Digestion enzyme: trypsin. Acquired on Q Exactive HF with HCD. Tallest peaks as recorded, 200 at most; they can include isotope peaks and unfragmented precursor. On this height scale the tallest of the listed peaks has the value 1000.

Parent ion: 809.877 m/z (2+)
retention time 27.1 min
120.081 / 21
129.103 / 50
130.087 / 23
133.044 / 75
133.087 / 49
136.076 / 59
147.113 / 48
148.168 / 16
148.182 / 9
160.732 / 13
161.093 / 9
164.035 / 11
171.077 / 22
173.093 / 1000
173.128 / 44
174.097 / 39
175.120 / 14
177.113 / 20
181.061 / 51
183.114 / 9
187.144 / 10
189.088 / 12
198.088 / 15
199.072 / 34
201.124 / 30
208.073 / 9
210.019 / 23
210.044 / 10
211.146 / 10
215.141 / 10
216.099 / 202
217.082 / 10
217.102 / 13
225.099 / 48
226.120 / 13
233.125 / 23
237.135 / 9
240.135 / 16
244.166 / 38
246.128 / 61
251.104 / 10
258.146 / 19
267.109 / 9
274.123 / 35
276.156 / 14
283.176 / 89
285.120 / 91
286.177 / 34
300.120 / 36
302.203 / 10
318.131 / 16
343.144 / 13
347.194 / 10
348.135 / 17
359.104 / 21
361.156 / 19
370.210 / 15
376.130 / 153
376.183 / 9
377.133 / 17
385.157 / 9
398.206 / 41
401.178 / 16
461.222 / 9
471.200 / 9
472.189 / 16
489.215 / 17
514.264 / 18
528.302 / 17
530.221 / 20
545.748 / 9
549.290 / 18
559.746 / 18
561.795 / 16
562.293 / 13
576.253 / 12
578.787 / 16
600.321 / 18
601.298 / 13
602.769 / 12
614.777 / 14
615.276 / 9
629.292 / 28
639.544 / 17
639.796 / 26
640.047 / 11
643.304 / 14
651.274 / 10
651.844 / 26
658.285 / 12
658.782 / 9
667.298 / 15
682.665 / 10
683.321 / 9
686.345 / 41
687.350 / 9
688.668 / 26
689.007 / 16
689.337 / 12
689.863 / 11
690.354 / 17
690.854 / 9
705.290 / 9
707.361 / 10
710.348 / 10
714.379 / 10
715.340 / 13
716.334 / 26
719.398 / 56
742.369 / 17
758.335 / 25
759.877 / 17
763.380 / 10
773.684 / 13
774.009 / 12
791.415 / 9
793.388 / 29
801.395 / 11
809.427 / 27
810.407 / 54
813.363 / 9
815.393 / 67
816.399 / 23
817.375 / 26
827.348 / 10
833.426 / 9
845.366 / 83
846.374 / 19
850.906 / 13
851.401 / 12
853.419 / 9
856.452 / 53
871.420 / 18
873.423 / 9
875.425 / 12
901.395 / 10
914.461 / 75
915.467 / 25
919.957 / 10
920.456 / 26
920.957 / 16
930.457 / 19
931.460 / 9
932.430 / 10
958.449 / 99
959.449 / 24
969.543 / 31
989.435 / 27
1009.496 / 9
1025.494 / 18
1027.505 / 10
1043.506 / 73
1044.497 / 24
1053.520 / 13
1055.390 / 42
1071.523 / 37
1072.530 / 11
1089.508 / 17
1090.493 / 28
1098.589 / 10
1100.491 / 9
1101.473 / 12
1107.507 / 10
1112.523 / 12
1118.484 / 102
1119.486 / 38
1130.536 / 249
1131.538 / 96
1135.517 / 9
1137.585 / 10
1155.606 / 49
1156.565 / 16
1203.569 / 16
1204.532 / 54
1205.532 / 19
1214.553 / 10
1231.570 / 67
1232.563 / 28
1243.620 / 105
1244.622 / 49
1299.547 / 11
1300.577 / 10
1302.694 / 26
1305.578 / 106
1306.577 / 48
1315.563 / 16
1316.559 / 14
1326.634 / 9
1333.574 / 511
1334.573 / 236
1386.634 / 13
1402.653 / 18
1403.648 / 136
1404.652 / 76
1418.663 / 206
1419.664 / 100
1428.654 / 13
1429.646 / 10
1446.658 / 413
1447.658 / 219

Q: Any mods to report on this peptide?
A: Yes, this peptide has carbamidomethylation on C3.

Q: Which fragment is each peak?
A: y2 173.09, y3 286.18, y6 686.35, y7 815.39, y8 914.46, y9 1043.51, y10 1130.54, y11 1243.62, y12 1403.65, b2 216.10, b3 376.13, b4 489.22, b6 705.29, b9 1089.51, b10 1204.53, b10²⁺ 602.77, b11 1333.57, b12 1446.66, y9-H2O 1025.49, y10-H2O 1112.52, y12-NH3 1386.63, b2-H2O 198.09, b2-NH3 199.07, b3-NH3 359.10, b4-H2O 471.20, b4-NH3 472.19, b11-H2O 1315.56, b11-H2O²⁺ 658.29, b12-H2O 1428.65, a3 348.14, a4 461.22, a11 1305.58, a12 1418.66, int(LS-CO) 173.13, int(LS-H2O) 183.11, int(SE-CO) 189.09, int(LS) 201.12, int(LP) 211.15, int(SE) 217.08, int(C(+57.02)L-CO) 246.13, int(C(+57.02)L) 274.12, int(C(+57.02)LS-H2O) 343.14, int(C(+57.02)LS) 361.16, int(ERD) 401.18, int(EVER) 514.26, int(ERDE) 530.22, imm(C(cam)) 133.04, y2 isotope 174.10, b2 isotope 217.10, b3 isotope 377.13, b11-H2O²⁺ isotope 658.78, y6 isotope 687.35, y7 isotope 816.40, y8 isotope 915.47, y10 isotope 1131.54, b10 isotope 1205.53, y11 isotope 1244.62, a11 isotope 1306.58, b11-H2O isotope 1316.56, b11 isotope 1334.57, y12 isotope 1404.65, a12 isotope 1419.66, b12-H2O isotope 1429.65, b12 isotope 1447.66

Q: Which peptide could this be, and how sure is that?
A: SQC(+57.02)LSEVERDELPG
ID confidence: very high
Other candidates: none

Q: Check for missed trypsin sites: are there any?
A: 1 skipped, after R9.